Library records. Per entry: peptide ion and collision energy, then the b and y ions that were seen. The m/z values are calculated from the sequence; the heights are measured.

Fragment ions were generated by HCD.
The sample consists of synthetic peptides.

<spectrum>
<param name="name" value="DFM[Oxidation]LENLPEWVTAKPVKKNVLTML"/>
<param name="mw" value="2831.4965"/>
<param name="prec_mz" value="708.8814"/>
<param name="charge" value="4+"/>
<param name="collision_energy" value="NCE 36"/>
<peaks>
  <p mz="132.102" intensity="77" ion="y_1"/>
  <p mz="263.103" intensity="28" ion="b_2"/>
  <p mz="263.142" intensity="36" ion="y_2"/>
  <p mz="364.190" intensity="7" ion="y_3"/>
  <p mz="410.138" intensity="100" ion="b_3"/>
  <p mz="523.222" intensity="20" ion="b_4"/>
  <p mz="571.852" intensity="4" ion="y_10^2"/>
  <p mz="635.899" intensity="4" ion="y_11^2"/>
  <p mz="652.045" intensity="27" ion="y_17^3"/>
  <p mz="652.265" intensity="21" ion="b_5"/>
  <p mz="690.385" intensity="10" ion="y_6"/>
  <p mz="721.942" intensity="19" ion="y_13^2"/>
  <p mz="766.308" intensity="17" ion="b_6"/>
  <p mz="771.476" intensity="24" ion="y_14^2"/>
  <p mz="864.516" intensity="28" ion="y_15^2"/>
  <p mz="879.392" intensity="25" ion="b_7"/>
  <p mz="929.037" intensity="8" ion="y_16^2"/>
  <p mz="946.575" intensity="4" ion="y_8"/>
  <p mz="977.563" intensity="59" ion="y_17^2"/>
  <p mz="1091.127" intensity="6" ion="y_19^2"/>
  <p mz="1142.697" intensity="18" ion="y_10"/>
  <p mz="1155.648" intensity="6" ion="y_20^2"/>
</peaks>
</spectrum>

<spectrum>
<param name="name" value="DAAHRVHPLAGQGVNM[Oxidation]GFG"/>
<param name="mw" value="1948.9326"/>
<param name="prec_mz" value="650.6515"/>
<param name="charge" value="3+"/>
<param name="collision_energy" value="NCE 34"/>
<peaks>
  <p mz="187.071" intensity="8" ion="b_2"/>
  <p mz="198.087" intensity="4" ion="b_4^2"/>
  <p mz="223.108" intensity="22" ion="y_2"/>
  <p mz="258.108" intensity="1" ion="b_3"/>
  <p mz="276.138" intensity="1" ion="b_5^2"/>
  <p mz="280.129" intensity="4" ion="y_3"/>
  <p mz="394.202" intensity="27" ion="b_7^2"/>
  <p mz="395.167" intensity="3" ion="b_4"/>
  <p mz="427.165" intensity="3" ion="y_4"/>
  <p mz="442.728" intensity="16" ion="b_8^2"/>
  <p mz="499.270" intensity="25" ion="b_9^2"/>
  <p mz="534.789" intensity="22" ion="b_10^2"/>
  <p mz="541.208" intensity="2" ion="y_5"/>
  <p mz="551.268" intensity="13" ion="b_5"/>
  <p mz="563.299" intensity="14" ion="b_11^2"/>
  <p mz="627.329" intensity="31" ion="b_12^2"/>
  <p mz="650.337" intensity="47" ion="b_6"/>
  <p mz="655.839" intensity="100" ion="b_13^2"/>
  <p mz="705.373" intensity="38" ion="b_14^2"/>
  <p mz="762.395" intensity="54" ion="b_15^2"/>
  <p mz="787.396" intensity="71" ion="b_7"/>
  <p mz="835.913" intensity="6" ion="b_16^2"/>
  <p mz="864.423" intensity="12" ion="b_17^2"/>
  <p mz="884.449" intensity="2" ion="b_8"/>
  <p mz="997.533" intensity="6" ion="b_9"/>
  <p mz="1068.570" intensity="5" ion="b_10"/>
  <p mz="1125.591" intensity="2" ion="b_11"/>
  <p mz="1253.650" intensity="2" ion="b_12"/>
</peaks>
</spectrum>

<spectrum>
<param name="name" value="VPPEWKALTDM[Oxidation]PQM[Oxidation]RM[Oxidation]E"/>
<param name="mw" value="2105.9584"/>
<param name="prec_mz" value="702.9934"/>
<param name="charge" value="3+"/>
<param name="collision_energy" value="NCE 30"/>
<peaks>
  <p mz="148.060" intensity="6" ion="y_1"/>
  <p mz="197.128" intensity="100" ion="b_2"/>
  <p mz="294.181" intensity="2" ion="b_3"/>
  <p mz="295.096" intensity="3" ion="y_2"/>
  <p mz="404.721" intensity="1" ion="b_7^2"/>
  <p mz="412.175" intensity="58" ion="y_6^2"/>
  <p mz="423.224" intensity="2" ion="b_4"/>
  <p mz="451.197" intensity="12" ion="y_3"/>
  <p mz="485.693" intensity="9" ion="y_7^2"/>
  <p mz="569.301" intensity="1" ion="b_10^2"/>
  <p mz="598.232" intensity="15" ion="y_4"/>
  <p mz="609.303" intensity="3" ion="b_5"/>
  <p mz="749.839" intensity="5" ion="y_12^2"/>
  <p mz="808.435" intensity="4" ion="b_7"/>
  <p mz="823.344" intensity="60" ion="y_6"/>
  <p mz="842.878" intensity="12" ion="y_13^2"/>
  <p mz="907.400" intensity="12" ion="y_14^2"/>
  <p mz="921.519" intensity="2" ion="b_8"/>
  <p mz="955.926" intensity="80" ion="y_15^2"/>
  <p mz="970.379" intensity="15" ion="y_7"/>
  <p mz="1004.452" intensity="5" ion="y_16^2"/>
  <p mz="1085.406" intensity="6" ion="y_8"/>
  <p mz="1186.454" intensity="9" ion="y_9"/>
  <p mz="1299.538" intensity="6" ion="y_10"/>
  <p mz="1370.575" intensity="6" ion="y_11"/>
  <p mz="1498.670" intensity="1" ion="y_12"/>
</peaks>
</spectrum>

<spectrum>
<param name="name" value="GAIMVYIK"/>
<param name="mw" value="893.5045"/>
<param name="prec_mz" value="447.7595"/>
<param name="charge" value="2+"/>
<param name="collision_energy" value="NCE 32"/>
<peaks>
  <p mz="129.066" intensity="19" ion="b_2"/>
  <p mz="147.113" intensity="29" ion="y_1"/>
  <p mz="242.150" intensity="20" ion="b_3"/>
  <p mz="260.197" intensity="42" ion="y_2"/>
  <p mz="327.188" intensity="1" ion="y_5^2"/>
  <p mz="373.190" intensity="2" ion="b_4"/>
  <p mz="383.730" intensity="2" ion="y_6^2"/>
  <p mz="423.260" intensity="44" ion="y_3"/>
  <p mz="522.329" intensity="54" ion="y_4"/>
  <p mz="653.369" intensity="100" ion="y_5"/>
  <p mz="766.453" intensity="21" ion="y_6"/>
</peaks>
</spectrum>

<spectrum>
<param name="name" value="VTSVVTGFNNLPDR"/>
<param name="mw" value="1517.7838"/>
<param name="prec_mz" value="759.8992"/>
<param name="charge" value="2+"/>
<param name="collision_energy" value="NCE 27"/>
<peaks>
  <p mz="175.119" intensity="11" ion="y_1"/>
  <p mz="201.123" intensity="21" ion="b_2"/>
  <p mz="288.155" intensity="17" ion="b_3"/>
  <p mz="387.224" intensity="20" ion="b_4"/>
  <p mz="486.292" intensity="5" ion="b_5"/>
  <p mz="500.283" intensity="6" ion="y_4"/>
  <p mz="517.257" intensity="6" ion="y_9^2"/>
  <p mz="566.791" intensity="4" ion="y_10^2"/>
  <p mz="728.369" intensity="22" ion="y_6"/>
  <p mz="875.437" intensity="10" ion="y_7"/>
  <p mz="932.458" intensity="44" ion="y_8"/>
  <p mz="1033.506" intensity="84" ion="y_9"/>
  <p mz="1132.575" intensity="100" ion="y_10"/>
  <p mz="1231.643" intensity="5" ion="y_11"/>
  <p mz="1318.675" intensity="9" ion="y_12"/>
</peaks>
</spectrum>